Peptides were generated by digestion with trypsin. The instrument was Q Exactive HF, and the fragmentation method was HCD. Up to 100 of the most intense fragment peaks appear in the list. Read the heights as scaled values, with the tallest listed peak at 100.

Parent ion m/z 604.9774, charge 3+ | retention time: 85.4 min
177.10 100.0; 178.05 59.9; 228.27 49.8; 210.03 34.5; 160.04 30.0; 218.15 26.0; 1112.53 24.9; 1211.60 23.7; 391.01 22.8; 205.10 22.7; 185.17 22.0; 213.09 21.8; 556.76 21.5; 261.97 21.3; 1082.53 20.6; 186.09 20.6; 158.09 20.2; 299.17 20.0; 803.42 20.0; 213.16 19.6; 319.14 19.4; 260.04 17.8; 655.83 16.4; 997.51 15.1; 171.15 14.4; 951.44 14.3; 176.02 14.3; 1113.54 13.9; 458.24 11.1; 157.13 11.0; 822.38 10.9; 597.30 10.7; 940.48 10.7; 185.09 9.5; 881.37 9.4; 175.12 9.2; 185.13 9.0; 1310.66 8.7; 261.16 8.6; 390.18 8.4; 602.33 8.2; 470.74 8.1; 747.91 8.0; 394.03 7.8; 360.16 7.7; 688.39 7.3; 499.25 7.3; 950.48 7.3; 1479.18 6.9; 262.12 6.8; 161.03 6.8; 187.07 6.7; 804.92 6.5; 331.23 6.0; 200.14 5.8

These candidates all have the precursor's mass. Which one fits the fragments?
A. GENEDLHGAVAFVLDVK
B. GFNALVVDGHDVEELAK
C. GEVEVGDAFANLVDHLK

Answer: B

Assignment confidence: 99%
Interpreted peaks: a2 at 177.10, y2 at 218.15, y10 at 1112.53, y11 at 1211.60, b2 at 205.10, y10²⁺ at 556.76, int(NAL) at 299.17, y7 at 803.42, b3 at 319.14, y12²⁺ at 655.83, y9 at 997.51, y11-H2O²⁺ at 597.30, y8 at 940.48, y12 at 1310.66, b4 at 390.18, b6 at 602.33, y8²⁺ at 470.74, y6 at 688.39, y9²⁺ at 499.25, y15²⁺ at 804.92, y3 at 331.23, y2-H2O at 200.14